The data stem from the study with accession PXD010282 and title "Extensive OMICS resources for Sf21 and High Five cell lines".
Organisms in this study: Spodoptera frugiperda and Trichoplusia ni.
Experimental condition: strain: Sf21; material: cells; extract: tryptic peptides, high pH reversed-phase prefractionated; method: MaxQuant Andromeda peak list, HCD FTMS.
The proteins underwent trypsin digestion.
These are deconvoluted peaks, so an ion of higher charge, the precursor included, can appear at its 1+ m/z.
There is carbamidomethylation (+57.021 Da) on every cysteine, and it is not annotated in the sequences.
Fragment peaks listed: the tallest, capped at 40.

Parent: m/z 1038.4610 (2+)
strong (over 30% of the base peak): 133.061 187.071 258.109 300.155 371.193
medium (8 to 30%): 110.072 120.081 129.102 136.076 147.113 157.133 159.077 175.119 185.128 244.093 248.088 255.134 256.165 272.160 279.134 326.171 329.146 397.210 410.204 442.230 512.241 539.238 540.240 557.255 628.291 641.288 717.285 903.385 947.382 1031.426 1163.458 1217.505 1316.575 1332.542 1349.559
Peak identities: 133.061 y1 +N, 248.088 y2 +D, 947.382 y8, 1163.458 y10 +SE, 1349.559 y12 +SV, 187.071 b2 +DA, 300.155 b3 +L, 371.193 b4 +A, 442.230 b5 +A, 557.255 b6 +D, 628.291 b7 +A, 1332.542 y12-17, 159.077 a2, 272.160 a3, 157.133 internal-AL-28, 185.128 internal-AL, 244.093 internal-DQ, 256.165 internal-ALA, 258.109 internal-AAD, 329.146 internal-AADA, 110.072 immonium H, 120.081 immonium F
Call: DALAADAVSVSEHTFDQADN (0.99)
Modifications: none | Formula: C86H130N24O36 | Monoisotopic mass: 2074.9080 Da | Mass error: -0.2 ppm | Matched intensity: 73% | Bonds covered: 11 of 19 | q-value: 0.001 | Order not shown by the fragments: D1-A2, S9-V10, S11-E12, H13-A18